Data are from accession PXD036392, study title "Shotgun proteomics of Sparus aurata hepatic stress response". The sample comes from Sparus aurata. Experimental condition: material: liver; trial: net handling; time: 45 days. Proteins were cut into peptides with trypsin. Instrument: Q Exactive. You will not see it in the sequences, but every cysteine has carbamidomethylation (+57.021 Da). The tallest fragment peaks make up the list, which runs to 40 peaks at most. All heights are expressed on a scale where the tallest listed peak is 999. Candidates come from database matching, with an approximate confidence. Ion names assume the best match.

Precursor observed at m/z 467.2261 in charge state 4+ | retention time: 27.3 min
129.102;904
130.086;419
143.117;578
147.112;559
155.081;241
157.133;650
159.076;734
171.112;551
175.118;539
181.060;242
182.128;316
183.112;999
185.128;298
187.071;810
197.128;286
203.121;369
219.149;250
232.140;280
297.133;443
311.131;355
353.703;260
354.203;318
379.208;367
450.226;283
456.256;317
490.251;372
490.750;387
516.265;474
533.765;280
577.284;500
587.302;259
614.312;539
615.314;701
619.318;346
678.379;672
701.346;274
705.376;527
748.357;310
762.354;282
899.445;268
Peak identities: y1 +R 175.118, y2 +G 232.140, y3 +F 379.208, y4 +H 516.265, y5 +A 587.302, y6 +N 701.346, y8 +PT 899.445, y8^2 450.226, y12^2 614.312, b6-H2O^2 311.131
ID: QVGCGHAVSAPTNAHFGR (90%)
Modified residues: only the fixed ones
Elemental formula: C78H120N28O24S
Theoretical neutral mass: 1864.8751 Da
Share of listed intensity explained: 21%
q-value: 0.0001
From protein: Soluble scavenger receptor cysteine-rich domain-containing protein SSC5D (LOC115573554, A0A671VSY4)
Position in protein: 886-903
Protein's organism: Sparus aurata
Order taken from the database: Q1-H6, A7-A10, P11-T12